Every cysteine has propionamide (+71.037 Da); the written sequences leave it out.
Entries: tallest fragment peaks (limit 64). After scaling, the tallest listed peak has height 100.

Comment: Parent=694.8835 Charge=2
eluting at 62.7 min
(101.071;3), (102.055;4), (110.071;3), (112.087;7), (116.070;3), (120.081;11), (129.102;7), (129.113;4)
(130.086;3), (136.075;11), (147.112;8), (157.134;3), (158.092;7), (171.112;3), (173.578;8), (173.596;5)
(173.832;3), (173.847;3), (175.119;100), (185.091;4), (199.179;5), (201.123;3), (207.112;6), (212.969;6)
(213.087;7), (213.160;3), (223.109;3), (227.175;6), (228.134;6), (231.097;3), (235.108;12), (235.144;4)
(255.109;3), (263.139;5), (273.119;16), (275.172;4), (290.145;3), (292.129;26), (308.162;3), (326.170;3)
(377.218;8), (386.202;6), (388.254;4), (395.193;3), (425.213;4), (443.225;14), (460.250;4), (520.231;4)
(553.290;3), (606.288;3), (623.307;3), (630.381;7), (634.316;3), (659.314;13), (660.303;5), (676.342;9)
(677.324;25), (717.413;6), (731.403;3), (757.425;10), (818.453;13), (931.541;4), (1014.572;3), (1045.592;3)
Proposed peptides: {"ETLNLTSELLQK": 0.90}
PTMs: none; Chemical formula: C60H105N15O22; Calculated mass: 1387.7559 Da; Share of listed intensity explained: 17%; Cleavages seen: 9 of 11; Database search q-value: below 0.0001; Precursor neutral mass: 1387.752 Da; Order not fixed by the main ion series: E1-T2, E8-L9
Ion assignments: 101.071 immonium Q, 102.055 a1, 129.102 y1-H2O, 130.086 y1-NH3, 147.112 y1, 213.087 b2-H2O, 231.097 b2, 275.172 y2, 326.170 b3-H2O, 388.254 y3, 553.290 b5-H2O, 630.381 y5, 717.413 y6, 818.453 y7, 931.541 y8, 1045.592 y9

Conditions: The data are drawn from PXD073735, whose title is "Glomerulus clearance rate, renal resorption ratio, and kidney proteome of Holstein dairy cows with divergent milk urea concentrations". The sample derives from Bos taurus. Recorded for this sample: strain: German Holstein; material: kidney cortex and medulla; medium: total mixed ration, 15% crude protein. Digestion enzyme: trypsin. Run on Q Exactive HF.